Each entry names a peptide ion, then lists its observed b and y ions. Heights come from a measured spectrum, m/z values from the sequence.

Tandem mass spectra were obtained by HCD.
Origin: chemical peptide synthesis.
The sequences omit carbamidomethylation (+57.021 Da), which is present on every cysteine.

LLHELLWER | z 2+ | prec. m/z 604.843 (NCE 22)
<pre>
175.119|3 [y1]
227.175|4 [b2]
304.162|2 [y2]
364.234|13 [b3]
490.241|8 [y3]
491.759|100 [y7²⁺]
493.277|7 [b4]
548.301|10 [y8²⁺]
603.325|7 [y4]
606.361|6 [b5]
716.409|10 [y5]
719.445|5 [b6]
845.452|14 [y6]
905.524|1 [b7]
982.510|10 [y7]
1034.567|2 [b8]
</pre>

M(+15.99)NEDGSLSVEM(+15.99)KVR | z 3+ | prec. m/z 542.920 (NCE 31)
<pre>
175.119|32 [y1]
262.086|45 [b2]
274.187|23 [y2]
275.163|13 [y4²⁺]
339.684|13 [y5²⁺]
389.218|22 [y6²⁺]
391.128|22 [b3]
402.282|17 [y3]
432.734|62 [y7²⁺]
489.276|49 [y8²⁺]
506.155|8 [b4]
532.792|25 [y9²⁺]
549.318|37 [y4]
561.303|92 [y10²⁺]
618.816|100 [y11²⁺]
650.209|13 [b6]
678.360|84 [y5]
683.338|70 [y12²⁺]
740.359|38 [y13²⁺]
777.429|42 [y6]
864.461|69 [y7]
977.545|10 [y8]
1121.598|3 [y10]
</pre>

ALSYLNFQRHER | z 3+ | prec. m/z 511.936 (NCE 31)
<pre>
175.119|29 [y1]
185.128|9 [b2]
272.160|5 [b3]
304.162|4 [y2]
363.194|4 [y5²⁺]
441.220|14 [y3]
493.749|4 [y7²⁺]
550.291|12 [y8²⁺]
597.322|8 [y4]
631.823|25 [y9²⁺]
675.339|100 [y10²⁺]
725.380|5 [y5]
731.881|5 [y11²⁺]
872.449|3 [y6]
986.492|5 [y7]
</pre>

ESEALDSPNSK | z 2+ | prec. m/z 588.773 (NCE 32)
<pre>
147.113|3 [y1]
217.082|15 [b2]
234.145|8 [y2]
346.124|11 [b3]
348.188|5 [y3]
380.695|2 [y7²⁺]
417.162|7 [b4]
445.241|46 [y4]
530.246|1 [b5]
532.273|66 [y5]
647.299|100 [y6]
760.384|55 [y7]
831.421|42 [y8]
960.463|14 [y9]
1047.495|4 [y10]
</pre>

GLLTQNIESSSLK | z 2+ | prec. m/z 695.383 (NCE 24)
<pre>
147.113|8 [y1]
171.113|28 [b2]
260.197|4 [y2]
284.197|44 [b3]
347.229|8 [y3]
382.213|1 [y7²⁺]
385.245|33 [b4]
434.261|10 [y4]
503.264|13 [y9²⁺]
513.303|9 [b5]
521.293|25 [y5]
553.788|51 [y10²⁺]
610.330|85 [y11²⁺]
627.346|6 [b6]
650.336|54 [y6]
666.872|4 [y12²⁺]
740.430|9 [b7]
763.420|28 [y7]
869.473|4 [b8]
877.463|70 [y8]
956.505|2 [b9]
1005.521|59 [y9]
1043.537|1 [b10]
1106.569|100 [y10]
1219.653|15 [y11]
1243.653|1 [b12]
</pre>

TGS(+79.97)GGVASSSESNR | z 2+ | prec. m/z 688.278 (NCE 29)
<pre>
159.076|3 [b2]
175.119|2 [y1]
289.162|2 [y2]
326.075|5 [b3]
376.194|8 [y3]
440.118|3 [b5]
468.723|2 [y9²⁺]
505.237|4 [y4]
539.186|3 [b6]
592.269|10 [y5]
610.223|2 [b7]
679.301|33 [y6]
766.333|67 [y7]
837.370|100 [y8]
936.438|16 [y9]
993.460|10 [y10]
1050.481|10 [y11]
</pre>

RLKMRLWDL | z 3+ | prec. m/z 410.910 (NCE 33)
<pre>
132.102|22 [y1]
247.129|6 [y2]
270.192|3 [b2]
343.218|29 [b5²⁺]
398.287|4 [b3]
399.760|9 [b6²⁺]
492.800|16 [b7²⁺]
529.328|2 [b4]
550.313|100 [b8²⁺]
833.434|1 [y6]
</pre>